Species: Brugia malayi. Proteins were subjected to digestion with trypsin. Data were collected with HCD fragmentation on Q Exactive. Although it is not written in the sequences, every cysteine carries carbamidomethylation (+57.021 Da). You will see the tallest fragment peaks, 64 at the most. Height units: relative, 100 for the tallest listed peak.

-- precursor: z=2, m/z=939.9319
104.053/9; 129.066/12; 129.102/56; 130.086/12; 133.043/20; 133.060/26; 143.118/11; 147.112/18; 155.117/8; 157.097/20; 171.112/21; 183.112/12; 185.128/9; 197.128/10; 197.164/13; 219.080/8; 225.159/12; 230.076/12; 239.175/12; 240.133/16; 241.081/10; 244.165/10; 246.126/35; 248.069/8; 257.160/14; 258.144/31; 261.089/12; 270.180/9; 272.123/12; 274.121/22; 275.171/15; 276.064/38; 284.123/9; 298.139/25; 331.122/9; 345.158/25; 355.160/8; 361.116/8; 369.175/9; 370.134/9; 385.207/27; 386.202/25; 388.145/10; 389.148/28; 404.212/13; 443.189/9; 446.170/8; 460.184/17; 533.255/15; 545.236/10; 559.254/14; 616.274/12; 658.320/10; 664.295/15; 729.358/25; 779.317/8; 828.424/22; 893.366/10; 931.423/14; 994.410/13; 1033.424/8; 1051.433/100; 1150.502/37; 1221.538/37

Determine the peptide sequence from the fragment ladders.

The neutral mass calculated from the precursor m/z 939.9319 and charge 2+ is 1877.849 Da.

y-ion series, C-terminus onward, starting at 19.018 (water plus a proton):
y1 147.112: +128.094 = K
y2 275.171: +128.059 = Q
y3 404.212: +129.041 = E
y4 533.255: +129.043 = E
y5 664.295: +131.040 = M
y6 779.317: +115.022 = D
y7 893.366: +114.049 = N
y8 994.410: +101.044 = T
y9 1051.433: +57.023 = G
y10 1150.502: +99.069 = V
y11 1221.538: +71.036 = A
What remains between the final y ion and the whole peptide (MH+)? 657.32 = a gap of unknown composition

b fragments, read from the N-terminus, starting with one proton (1.007):
b2 171.112: +170.105 = possibly A + V, or G + L/I (order not shown)
b3 270.180: +99.068 = V
b4 385.207: +115.027 = D
b5 545.236: +160.029 = C(+57.02)
b6 658.320: +113.084 = L/I
b7 729.358: +71.038 = A
b8 828.424: +99.066 = V

That gives <170.105>VDCLAVGTNDMEEQK; these steps do not settle the rest. Leu and Ile weigh the same, so both are written L.

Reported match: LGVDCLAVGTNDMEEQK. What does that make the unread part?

170.105: LG, 170.106 by calculation
The peptide's calculated mass is 1877.850 Da.

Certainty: 99%
What each peak is:
147.112  y1
275.171  y2
404.212  y3
533.255  y4
664.295  y5
779.317  y6
893.366  y7
994.410  y8
1051.433  y9
1150.502  y10
1221.538  y11
171.112  b2
270.180  b3
385.207  b4
545.236  b5
658.320  b6
729.358  b7
828.424  b8
129.102  y1-H2O
130.086  y1-NH3
257.160  y2-H2O
258.144  y2-NH3
386.202  y3-H2O
1033.424  y9-H2O
143.118  a2
931.423  precursor-NH3++
157.097  int. GV
185.128  int. LA
230.076  int. ND
246.126  int. CL-CO
248.069  int. DC-CO
261.089  int. ME
272.123  int. GVD
274.121  int. CL
276.064  int. DC
331.122  int. TND
345.158  int. CLA
361.116  int. NDM
388.145  int. GTND
389.148  int. DCL
460.184  int. DCLA
104.053  imm M
133.043  imm C(cam)